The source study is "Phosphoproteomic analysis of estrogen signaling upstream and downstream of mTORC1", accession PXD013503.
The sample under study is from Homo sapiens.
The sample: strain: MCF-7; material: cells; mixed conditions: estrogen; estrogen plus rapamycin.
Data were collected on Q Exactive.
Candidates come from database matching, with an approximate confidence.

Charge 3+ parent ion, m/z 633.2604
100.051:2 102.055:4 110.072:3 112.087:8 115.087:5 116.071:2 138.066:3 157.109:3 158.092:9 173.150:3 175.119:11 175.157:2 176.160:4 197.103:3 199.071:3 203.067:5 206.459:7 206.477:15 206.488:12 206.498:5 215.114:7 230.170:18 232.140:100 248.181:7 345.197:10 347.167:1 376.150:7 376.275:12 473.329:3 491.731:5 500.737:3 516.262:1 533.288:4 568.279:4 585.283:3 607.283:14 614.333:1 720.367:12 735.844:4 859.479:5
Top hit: (tmt)-DNGS(ph)RS(ph)GDLPYDGR
Chance of being right: 0.99
Modified residues: a TMT 6/10/11-plex tag on the N-terminus, phosphorylation on S4 and phosphorylation on S6
Theoretical neutral mass: 1896.7607 Da
Precursor mass error: -0.7 ppm
Explained intensity: 62%
Protein's organism: Homo sapiens
Measured neutral mass: 1896.759 Da
Labelled peaks:
100.051 2 unassigned
102.055 4 unassigned
110.072 3 unassigned
112.087 8 imm R-NH3
115.087 5 unassigned
116.071 2 unassigned
138.066 3 unassigned
157.109 3 y1-H2O
158.092 9 y1-NH3
173.150 3 unassigned
175.119 11 y1
175.157 2 unassigned
176.160 4 unassigned
197.103 3 unassigned
199.071 3 unassigned
203.067 5 unassigned
206.459 7 unassigned
206.477 15 unassigned
206.488 12 unassigned
206.498 5 unassigned
215.114 7 y2-NH3
230.170 18 cleaved tag
232.140 100 y2
248.181 7 unassigned
345.197 10 b1
347.167 1 y3
376.150 7 internal PYD
376.275 12 unassigned
473.329 3 unassigned
491.731 5 unassigned
500.737 3 unassigned
516.262 1 b3
533.288 4 unassigned
568.279 4 unassigned
585.283 3 b4-H3PO4
607.283 14 y5
614.333 1 unassigned
720.367 12 y6
735.844 4 unassigned
859.479 5 unassigned